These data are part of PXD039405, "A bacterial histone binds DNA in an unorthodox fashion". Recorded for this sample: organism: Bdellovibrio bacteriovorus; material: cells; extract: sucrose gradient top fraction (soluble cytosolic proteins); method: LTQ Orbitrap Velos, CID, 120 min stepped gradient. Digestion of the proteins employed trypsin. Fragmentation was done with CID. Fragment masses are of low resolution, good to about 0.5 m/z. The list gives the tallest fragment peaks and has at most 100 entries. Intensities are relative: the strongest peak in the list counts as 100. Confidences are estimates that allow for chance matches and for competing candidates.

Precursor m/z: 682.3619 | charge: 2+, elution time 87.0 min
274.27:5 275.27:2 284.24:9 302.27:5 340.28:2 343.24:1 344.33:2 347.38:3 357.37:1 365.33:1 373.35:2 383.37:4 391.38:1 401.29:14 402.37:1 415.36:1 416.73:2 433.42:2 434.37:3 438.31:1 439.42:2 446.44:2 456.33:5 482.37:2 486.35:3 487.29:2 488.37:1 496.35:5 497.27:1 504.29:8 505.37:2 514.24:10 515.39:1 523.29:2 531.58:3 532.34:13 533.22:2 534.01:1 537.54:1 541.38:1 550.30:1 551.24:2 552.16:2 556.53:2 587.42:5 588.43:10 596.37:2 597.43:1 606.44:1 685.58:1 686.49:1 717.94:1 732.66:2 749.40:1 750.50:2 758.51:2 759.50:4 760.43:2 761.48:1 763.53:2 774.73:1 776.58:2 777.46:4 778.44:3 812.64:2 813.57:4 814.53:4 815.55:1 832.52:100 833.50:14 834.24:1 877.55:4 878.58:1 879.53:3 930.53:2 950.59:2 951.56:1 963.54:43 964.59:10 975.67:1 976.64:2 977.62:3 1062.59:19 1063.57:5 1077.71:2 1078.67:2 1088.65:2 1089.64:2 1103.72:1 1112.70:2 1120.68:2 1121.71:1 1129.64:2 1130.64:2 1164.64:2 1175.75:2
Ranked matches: {"STIVMPETASISK": "99%"}
Modifications: none
Theoretical neutral mass: 1362.7065 Da
Precursor mass error: +2.0 ppm
Intensity explained: 67%
Cleavages seen: 7 of 12
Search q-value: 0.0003
From protein: Threonine ammonia-lyase (B9G79_13350, A0A1Z3NAI7)
Protein's organism: Bdellovibrio bacteriovorus
Measured neutral mass: 1362.709 Da
Order not fixed by the main ion series: S1-T2, P6-A9, S12-K13
Peak identities: a3 at 274.27, b3-18 at 284.24, b3 at 302.27, y3 at 347.38, b4-18 at 383.37, b4 at 401.29, b4 isotope at 402.37, y4 at 434.37, a5 at 504.29, b5-18 at 514.24, b5-18 isotope at 515.39, b5 at 532.34, b5 isotope at 533.22, y6-18 or y11^2 at 588.43, y8-18 at 814.53, y8-18 isotope at 815.55, y8 at 832.52, y8 isotope at 833.50, y9 at 963.54, y9 isotope at 964.59, y10 at 1062.59, y10 isotope at 1063.57, b11 at 1130.64, y11 at 1175.75